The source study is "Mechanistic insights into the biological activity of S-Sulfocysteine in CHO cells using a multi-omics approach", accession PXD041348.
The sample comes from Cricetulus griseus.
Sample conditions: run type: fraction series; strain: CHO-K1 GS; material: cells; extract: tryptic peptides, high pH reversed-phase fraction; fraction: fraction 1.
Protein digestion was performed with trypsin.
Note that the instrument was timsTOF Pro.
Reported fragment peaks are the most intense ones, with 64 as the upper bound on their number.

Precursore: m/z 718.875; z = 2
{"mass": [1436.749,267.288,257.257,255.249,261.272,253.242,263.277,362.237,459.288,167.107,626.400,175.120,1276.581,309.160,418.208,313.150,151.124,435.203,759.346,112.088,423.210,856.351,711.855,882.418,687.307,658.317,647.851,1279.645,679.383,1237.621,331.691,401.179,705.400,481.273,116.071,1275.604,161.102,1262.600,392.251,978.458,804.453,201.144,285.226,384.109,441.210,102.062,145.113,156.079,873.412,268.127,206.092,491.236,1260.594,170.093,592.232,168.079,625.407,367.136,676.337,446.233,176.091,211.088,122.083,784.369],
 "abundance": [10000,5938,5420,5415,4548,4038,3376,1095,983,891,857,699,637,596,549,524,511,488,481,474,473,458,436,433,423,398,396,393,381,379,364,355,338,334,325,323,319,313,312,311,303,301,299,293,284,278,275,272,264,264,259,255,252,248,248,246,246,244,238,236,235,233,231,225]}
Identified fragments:
ion	m/z
y1 +R	175.120
y3 +EN	418.208
y6 +PGD	687.307
y7 +P	784.369
y8 2+ +P	441.210
y9 +P	978.458
b1 +(tmtpro)-G	362.237
b2 +P	459.288
y3-NH3	401.179
precursor	1436.749
Imm-R-NH3	112.088
Peptide: (tmtpro)-GPPPPPGDENR
Assignment confidence: strong, 90%
Lower-ranked matches: -
Modifications: a TMTpro tag on the N-terminus | Monoisotopic mass: 1435.7380 Da | Measured neutral mass: 1435.735 Da